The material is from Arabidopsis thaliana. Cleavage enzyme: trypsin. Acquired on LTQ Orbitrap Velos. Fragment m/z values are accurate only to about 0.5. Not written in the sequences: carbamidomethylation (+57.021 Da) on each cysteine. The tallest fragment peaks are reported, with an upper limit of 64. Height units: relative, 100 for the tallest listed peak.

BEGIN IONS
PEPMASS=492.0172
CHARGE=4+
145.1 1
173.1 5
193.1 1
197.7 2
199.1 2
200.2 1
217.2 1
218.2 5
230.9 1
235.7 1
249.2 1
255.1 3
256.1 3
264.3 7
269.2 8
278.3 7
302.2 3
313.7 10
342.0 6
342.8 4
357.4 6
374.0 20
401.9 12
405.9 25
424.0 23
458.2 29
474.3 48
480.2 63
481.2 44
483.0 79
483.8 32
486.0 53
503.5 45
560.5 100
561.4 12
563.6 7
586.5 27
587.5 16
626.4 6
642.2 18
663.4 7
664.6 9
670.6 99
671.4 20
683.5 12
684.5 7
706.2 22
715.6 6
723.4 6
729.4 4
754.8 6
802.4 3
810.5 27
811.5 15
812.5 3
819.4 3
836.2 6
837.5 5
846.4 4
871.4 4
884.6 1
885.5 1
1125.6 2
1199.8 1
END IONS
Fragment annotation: 560.5 [y9 2+]; 374.0 [y9 3+]; 642.2 [y10 2+ +Y]; 670.6 [y11 2+ +G]; 706.2 [y12 2+ +A]; 754.8 [y13 2+ +P]; 503.5 [y13 3+]; 357.4 [b3 +RAE]; 458.2 [b4 +T]; 278.3 [b5 2+ +P]; 626.4 [b6 +A]; 313.7 [b6 2+]; 683.5 [b7 +G]; 846.4 [b8 +Y]; 424.0 [b8 2+]; 269.2 [b5-H2O 2+]
Top hit: RAETPAGYPCIRPIHVK, high
Modified residues: only the fixed ones
Chemical formula: C87H141N27O23S
Precursor mass error: -0.9 ppm
Share of listed intensity explained: 41%